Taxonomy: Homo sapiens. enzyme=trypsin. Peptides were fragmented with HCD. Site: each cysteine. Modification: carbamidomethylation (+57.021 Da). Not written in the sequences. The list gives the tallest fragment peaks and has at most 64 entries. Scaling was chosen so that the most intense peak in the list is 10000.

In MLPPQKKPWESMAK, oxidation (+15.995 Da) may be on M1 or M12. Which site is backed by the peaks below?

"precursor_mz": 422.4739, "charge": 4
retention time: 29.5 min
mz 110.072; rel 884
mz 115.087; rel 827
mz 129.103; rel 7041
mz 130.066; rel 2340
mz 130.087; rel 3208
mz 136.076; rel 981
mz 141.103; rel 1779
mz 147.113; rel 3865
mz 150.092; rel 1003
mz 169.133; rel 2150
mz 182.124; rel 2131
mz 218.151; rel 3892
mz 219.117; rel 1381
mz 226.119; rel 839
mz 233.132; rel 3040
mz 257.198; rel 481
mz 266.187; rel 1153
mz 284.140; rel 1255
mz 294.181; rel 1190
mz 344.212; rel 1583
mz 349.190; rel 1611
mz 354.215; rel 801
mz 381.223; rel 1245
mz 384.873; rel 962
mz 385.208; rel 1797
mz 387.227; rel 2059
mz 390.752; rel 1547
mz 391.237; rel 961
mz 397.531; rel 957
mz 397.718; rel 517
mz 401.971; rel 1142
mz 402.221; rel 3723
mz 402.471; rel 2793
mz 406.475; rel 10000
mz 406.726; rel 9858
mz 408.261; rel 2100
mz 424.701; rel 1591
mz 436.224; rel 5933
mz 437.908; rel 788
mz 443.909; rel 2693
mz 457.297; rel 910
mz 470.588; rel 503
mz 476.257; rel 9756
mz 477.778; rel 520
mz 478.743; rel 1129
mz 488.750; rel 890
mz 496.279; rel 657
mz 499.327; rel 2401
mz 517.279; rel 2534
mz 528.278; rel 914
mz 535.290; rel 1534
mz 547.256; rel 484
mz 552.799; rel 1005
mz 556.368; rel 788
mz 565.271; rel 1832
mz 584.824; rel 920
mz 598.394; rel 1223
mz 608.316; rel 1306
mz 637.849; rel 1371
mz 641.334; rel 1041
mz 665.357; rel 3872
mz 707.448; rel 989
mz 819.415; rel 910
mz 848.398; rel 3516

Placement on M1 fits y4 at 436.224, y12 3+ at 476.257 and y11 2+ at 665.357; placement on M12 does not. The peptide is M[+15.9949]LPPQKKPWESMAK; the site is M1.

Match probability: 0.99
Identified fragments:
y1-H2O 129.10
y1-NH3 130.09
y1 147.11
y2 218.15
a2 233.13
b3-CH4SO 294.18
y3 349.19
internal PQK 354.22
b4-CH4SO 391.24
p-CH4SO 4+ 406.48
p-CH4SO 4+ iso1 406.73
y7 2+ 424.70
y4 436.22
y11 3+ 443.91
y12 3+ 476.26
y8 2+ 488.75
y5-H2O 547.26
y9 2+ 552.80
y5 565.27
y10-NH3 2+ 608.32
y11 2+ 665.36
y7 848.40